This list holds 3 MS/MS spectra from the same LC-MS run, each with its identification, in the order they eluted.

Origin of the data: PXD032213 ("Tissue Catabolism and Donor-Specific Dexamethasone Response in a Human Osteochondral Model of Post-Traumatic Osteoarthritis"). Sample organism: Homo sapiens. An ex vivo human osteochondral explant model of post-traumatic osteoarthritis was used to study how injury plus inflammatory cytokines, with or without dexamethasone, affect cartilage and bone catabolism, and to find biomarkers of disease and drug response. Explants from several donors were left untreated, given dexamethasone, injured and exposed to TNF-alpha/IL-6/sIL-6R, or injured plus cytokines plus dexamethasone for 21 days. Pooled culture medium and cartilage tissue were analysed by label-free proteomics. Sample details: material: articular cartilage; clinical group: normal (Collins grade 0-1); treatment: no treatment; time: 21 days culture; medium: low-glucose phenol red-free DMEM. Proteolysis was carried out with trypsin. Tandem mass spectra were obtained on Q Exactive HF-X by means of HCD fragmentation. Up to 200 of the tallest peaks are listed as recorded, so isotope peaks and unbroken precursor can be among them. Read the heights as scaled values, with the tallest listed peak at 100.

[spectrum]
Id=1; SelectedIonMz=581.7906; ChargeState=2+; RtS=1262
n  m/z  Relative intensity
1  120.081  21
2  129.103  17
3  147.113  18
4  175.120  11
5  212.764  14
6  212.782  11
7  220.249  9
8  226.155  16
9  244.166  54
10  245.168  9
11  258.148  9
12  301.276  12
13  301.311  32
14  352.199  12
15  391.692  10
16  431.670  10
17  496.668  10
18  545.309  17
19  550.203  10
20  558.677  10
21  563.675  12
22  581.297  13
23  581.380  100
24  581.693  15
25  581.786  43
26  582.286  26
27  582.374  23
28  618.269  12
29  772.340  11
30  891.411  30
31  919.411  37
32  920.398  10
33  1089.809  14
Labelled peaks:
- 147.113: y1
- 244.166: y2
- 545.309: y5
- 618.269: b5
- 772.340: b7
- 919.411: b8
- 129.103: y1-H2O
- 226.155: y2-H2O
- 891.411: a8
- 581.786: parent(2+)
- 120.081: immonium F
- 245.168: y2 isotope
- 582.286: parent(2+) isotope
Candidate peptides:
- RNSMEPGFPK: 0.90
PTMs: none
Mass error: +5.6 ppm
Bond coverage: 4 of 9

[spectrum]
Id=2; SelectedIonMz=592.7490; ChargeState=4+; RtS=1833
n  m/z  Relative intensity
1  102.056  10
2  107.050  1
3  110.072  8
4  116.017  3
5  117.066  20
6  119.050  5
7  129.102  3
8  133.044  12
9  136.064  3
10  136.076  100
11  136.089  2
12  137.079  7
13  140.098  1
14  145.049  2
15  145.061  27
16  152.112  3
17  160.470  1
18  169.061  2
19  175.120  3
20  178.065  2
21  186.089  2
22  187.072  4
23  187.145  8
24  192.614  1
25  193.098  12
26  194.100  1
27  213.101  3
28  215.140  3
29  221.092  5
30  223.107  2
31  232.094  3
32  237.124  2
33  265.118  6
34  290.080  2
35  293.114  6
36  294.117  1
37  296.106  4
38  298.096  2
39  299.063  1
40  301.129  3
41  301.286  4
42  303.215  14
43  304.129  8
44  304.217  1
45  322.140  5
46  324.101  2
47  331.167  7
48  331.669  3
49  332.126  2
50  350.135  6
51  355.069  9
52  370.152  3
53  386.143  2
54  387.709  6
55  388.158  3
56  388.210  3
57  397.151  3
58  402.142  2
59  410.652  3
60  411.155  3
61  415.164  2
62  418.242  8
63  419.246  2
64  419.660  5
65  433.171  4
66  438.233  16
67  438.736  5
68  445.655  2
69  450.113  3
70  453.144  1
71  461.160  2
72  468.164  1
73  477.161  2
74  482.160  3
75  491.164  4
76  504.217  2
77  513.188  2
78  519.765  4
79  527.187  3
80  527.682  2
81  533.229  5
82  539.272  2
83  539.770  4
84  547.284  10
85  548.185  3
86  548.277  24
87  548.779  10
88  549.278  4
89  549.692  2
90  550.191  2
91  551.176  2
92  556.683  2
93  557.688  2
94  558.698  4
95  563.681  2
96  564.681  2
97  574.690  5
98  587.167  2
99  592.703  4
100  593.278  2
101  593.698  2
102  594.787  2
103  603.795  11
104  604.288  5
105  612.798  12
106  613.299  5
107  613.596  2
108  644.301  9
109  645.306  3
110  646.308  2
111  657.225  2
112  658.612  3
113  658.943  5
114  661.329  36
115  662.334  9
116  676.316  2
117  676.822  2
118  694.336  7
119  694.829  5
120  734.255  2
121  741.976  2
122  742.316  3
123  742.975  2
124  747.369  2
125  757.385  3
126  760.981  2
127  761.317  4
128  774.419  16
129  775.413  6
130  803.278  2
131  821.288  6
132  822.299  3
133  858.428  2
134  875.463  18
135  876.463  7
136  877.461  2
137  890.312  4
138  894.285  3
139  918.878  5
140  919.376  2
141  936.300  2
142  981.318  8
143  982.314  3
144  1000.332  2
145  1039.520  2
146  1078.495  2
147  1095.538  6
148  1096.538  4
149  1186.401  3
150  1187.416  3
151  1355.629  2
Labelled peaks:
- 303.215: y2
- 152.112: y2(2+)
- 418.242: y3
- 547.284: y4
- 661.329: y5
- 331.167: y5(2+)
- 774.419: y6
- 387.709: y6(2+)
- 875.463: y7
- 438.233: y7(2+)
- 519.765: y8(2+)
- 1095.538: y9
- 548.277: y9(2+)
- 612.798: y10(2+)
- 694.336: y11(2+)
- 918.878: y14(2+)
- 658.612: y15(3+)
- 741.976: y17(3+)
- 760.981: y18(3+)
- 145.061: b2
- 232.094: b3
- 821.288: b7
- 411.155: b7(2+)
- 981.318: b8
- 491.164: b8(2+)
- 129.102: y1-H2O
- 644.301: y5-NH3
- 757.385: y6-NH3
- 858.428: y7-NH3
- 539.272: y9-H2O(2+)
- 539.770: y9-NH3(2+)
- 603.795: y10-H2O(2+)
- 604.288: y10-NH3(2+)
- 803.278: b7-H2O
- 402.142: b7-H2O(2+)
- 482.160: b8-H2O(2+)
- 117.066: a2
- 169.061: internal EG-H2O
- 187.072: internal EG
- 187.145: internal TL-CO
- 193.098: internal GY-CO
- 215.140: internal TL
- 221.092: internal GY
- 237.124: internal YT-CO
- 265.118: internal YT
- 290.080: internal C[+57.0215]E
- 293.114: internal YE
- 296.106: internal C[+57.0215]Y-CO
- 298.096: internal HC[+57.0215]
- 301.129: internal YH
- 304.129: internal GYT-H2O
- 322.140: internal GYT
- 324.101: internal C[+57.0215]Y
- 332.126: internal YEG-H2O
- 350.135: internal YEG
- 450.113: internal C[+57.0215]EC[+57.0215]
- 453.144: internal EC[+57.0215]Y
- 461.160: internal YHC[+57.0215]
- 102.056: immonium E
- 110.072: immonium H
- 133.044: immonium C(cam)
- 136.076: immonium Y
- 137.079: immonium Y isotope
- 194.100: internal GY-CO isotope
- 294.117: internal YE isotope
- 304.217: y2 isotope
- 331.669: y5(2+) isotope
- 388.210: y6(2+) isotope
- 419.246: y3 isotope
- 438.736: y7(2+) isotope
- 548.779: y9(2+) isotope
- 549.278: y9(2+) 2nd isotope
- 613.299: y10(2+) isotope
- 645.306: y5-NH3 isotope
- 646.308: y5-NH3 2nd isotope
- 658.943: y15(3+) isotope
- 662.334: y5 isotope
- 742.316: y17(3+) isotope
- 761.317: y18(3+) isotope
- 822.299: b7 isotope
- 876.463: y7 isotope
- 877.461: y7 2nd isotope
- 919.376: y14(2+) isotope
- 982.314: b8 isotope
- 1096.538: y9 isotope
Candidate peptides:
- SGSYHC[+57.0215]EC[+57.0215]YEGYTLNEDRK: 0.99
PTMs: carbamidomethylation on C6 and carbamidomethylation on C8
Mass error: +5.8 ppm
Bond coverage: 16 of 18

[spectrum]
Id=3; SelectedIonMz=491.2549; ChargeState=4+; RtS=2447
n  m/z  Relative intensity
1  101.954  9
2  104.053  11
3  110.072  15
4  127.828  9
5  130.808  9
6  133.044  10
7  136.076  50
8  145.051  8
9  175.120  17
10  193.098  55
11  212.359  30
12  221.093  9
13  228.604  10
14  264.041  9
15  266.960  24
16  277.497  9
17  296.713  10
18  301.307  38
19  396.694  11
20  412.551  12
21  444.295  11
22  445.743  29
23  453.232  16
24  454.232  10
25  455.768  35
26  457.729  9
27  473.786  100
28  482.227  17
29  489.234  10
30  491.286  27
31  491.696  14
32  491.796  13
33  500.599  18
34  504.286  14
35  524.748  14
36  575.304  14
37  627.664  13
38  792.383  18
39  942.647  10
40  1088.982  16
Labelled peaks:
- 175.120: y1
- 504.286: y4
- 792.383: y6
- 396.694: y6(2+)
- 453.232: y7(2+)
- 500.599: y13(3+)
- 221.093: b2
- 193.098: a2
- 110.072: immonium H
- 133.044: immonium C(cam)
- 136.076: immonium Y
Candidate peptides:
- GYELHGSSLLIC[+57.0215]QSNKR: 0.90
PTMs: carbamidomethylation on C12
Mass error: +5.9 ppm
Bond coverage: 6 of 16